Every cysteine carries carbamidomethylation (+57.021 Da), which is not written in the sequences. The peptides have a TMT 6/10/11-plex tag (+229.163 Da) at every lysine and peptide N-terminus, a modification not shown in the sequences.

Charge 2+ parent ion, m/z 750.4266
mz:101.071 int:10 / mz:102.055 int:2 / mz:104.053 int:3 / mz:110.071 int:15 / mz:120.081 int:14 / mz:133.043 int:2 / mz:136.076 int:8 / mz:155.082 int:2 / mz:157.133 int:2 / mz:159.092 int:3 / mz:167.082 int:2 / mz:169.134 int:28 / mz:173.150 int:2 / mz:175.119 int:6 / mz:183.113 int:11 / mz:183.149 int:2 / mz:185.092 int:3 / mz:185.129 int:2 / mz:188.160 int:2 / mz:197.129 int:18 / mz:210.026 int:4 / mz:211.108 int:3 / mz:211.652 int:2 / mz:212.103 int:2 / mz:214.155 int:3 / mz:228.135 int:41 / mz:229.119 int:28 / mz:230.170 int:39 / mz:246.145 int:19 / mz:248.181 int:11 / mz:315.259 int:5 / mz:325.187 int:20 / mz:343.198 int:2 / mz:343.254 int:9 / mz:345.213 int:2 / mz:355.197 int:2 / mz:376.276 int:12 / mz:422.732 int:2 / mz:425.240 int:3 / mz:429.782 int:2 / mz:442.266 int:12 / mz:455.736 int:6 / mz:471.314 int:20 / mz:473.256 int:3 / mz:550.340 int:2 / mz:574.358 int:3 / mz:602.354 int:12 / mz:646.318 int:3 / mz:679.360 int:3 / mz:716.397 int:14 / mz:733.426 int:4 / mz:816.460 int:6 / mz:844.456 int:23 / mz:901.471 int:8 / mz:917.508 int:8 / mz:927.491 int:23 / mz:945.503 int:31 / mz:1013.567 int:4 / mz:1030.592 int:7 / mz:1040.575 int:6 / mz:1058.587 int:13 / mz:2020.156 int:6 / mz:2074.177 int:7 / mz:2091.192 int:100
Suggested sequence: LQMNQTLPVQV (99%)
Modifications: only the fixed ones; Chemical formula: C63[13C]4H115N16[15N]O19S; Precursor mass error: +0.4 ppm; Share of listed intensity explained: 53%; Bonds covered: 9 of 10; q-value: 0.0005; Protein match: Ephrin type-B receptor 3 (EPHB3, P54753); Species: Homo sapiens
Fragment matches: 246.145 -> y(2), 345.213 -> y(3), 442.266 -> y(4), 343.254 -> b(1), 471.314 -> b(2), 602.354 -> b(3), 716.397 -> b(4), 844.456 -> b(5), 945.503 -> b(6), 1058.587 -> b(7), 228.135 -> y(2)-H2O, 229.119 -> y(2)-NH3, 425.240 -> y(4)-NH3, 927.491 -> b(6)-H2O, 1040.575 -> b(7)-H2O, 315.259 -> a(1), 574.358 -> a(3), 816.460 -> a(5), 917.508 -> a(6), 1030.592 -> a(7), 325.187 -> internal-PVQ, 343.198 -> internal-QTL, 101.071 -> immonium Q, 104.053 -> immonium M, 230.170 -> tag ion

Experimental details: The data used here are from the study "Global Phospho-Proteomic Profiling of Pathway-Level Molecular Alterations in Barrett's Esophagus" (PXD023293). The sample was obtained from Homo sapiens. Sample details: material: esophageal biopsy; multiplexed: Barrett's esophagus, paired adjacent normal and non-Barrett's control biopsies. The peptides result from digestion with trypsin. Spectra were acquired on Q Exactive HF-X. Fragment m/z values are singly charged equivalents where a charge could be assigned, and as recorded otherwise.